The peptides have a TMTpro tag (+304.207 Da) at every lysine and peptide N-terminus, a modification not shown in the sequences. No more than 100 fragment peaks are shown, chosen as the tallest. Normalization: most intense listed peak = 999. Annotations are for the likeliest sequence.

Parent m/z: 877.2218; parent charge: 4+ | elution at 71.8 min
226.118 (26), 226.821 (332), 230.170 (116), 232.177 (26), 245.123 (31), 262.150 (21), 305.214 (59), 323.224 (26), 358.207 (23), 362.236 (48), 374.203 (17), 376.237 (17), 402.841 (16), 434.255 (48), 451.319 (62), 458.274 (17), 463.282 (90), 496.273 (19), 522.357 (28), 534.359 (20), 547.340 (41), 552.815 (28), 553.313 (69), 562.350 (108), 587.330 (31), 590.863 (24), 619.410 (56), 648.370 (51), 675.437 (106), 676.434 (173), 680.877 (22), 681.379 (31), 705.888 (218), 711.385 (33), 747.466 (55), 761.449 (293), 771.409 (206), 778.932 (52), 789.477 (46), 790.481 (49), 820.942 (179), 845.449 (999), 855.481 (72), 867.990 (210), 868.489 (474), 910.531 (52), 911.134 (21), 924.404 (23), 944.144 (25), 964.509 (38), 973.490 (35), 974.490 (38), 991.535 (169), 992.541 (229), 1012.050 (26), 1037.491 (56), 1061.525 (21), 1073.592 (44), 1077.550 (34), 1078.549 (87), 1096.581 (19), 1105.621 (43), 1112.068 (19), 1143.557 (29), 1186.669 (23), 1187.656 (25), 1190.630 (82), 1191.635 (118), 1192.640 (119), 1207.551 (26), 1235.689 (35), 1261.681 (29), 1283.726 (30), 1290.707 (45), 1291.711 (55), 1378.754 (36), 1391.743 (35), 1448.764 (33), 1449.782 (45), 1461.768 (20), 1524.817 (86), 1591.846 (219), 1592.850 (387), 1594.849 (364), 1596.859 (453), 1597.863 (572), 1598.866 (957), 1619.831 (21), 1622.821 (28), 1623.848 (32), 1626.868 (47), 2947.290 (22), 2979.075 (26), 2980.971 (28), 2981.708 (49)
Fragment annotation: y1 451.319, y2 522.357, y3 619.410, y4 676.434, y5 747.466, y6 910.531, y7 1073.592, y8 1186.669, y9 1283.726, b6 924.404, b7 1037.491, b14++ 1112.068, b19+++ 944.144, y21-NH3++ 1461.768, b7-CH4SO 973.490, whole tag 305.214, b7-CH4SO isotope 974.490
Peptide: M[+15.9949]DNGEGLPQYIKDHPIYYAGPAK
Match confidence: strong
Modifications: oxidation on M1
Formula: C141[13C]21H248N32[15N]6O45S
Calculated mass: 3504.8533 Da
Bond coverage: 11 of 22
Probably mixed in: GTVLNSDISSVISR, 2+, precursor 876.49. Ions: y2 262.150, b2 463.282, b3 562.350, y6 648.370, b4 675.437, y7 761.449, b5 789.477, b7 991.535, y10 1077.550, y11 1190.630

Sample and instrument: Peptides were generated by digestion with trypsin. Analysis was carried out on Orbitrap Fusion Lumos.